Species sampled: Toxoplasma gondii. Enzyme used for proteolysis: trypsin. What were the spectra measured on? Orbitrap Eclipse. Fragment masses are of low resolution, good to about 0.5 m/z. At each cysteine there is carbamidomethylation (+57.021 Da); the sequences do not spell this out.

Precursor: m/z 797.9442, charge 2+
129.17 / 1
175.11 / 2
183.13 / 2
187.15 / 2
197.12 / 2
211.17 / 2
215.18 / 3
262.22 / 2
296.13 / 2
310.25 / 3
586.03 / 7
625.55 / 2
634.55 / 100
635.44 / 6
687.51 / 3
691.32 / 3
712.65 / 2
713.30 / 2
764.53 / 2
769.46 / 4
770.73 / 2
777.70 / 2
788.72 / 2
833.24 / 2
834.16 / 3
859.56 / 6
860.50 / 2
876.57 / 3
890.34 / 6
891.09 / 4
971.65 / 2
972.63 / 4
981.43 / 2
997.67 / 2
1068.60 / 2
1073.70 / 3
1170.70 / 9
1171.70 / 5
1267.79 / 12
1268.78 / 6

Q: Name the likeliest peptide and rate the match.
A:
1. LTLPPTLGDQTSPVR [almost certain, 99%]

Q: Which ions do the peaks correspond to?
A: y12 2+ at 634.55, y12 at 1267.79, y11 at 1170.70, y11 2+ at 586.03, y12 iso1 at 1268.78, y8 at 859.56, y11 iso1 at 1171.70, y9 at 972.63, y6 at 687.51, b3-H2O at 310.25, y10 at 1073.70, b2 at 215.18, y8 iso1 at 860.50, y1 at 175.11, b2-H2O at 197.12, y12-H2O 2+ at 625.55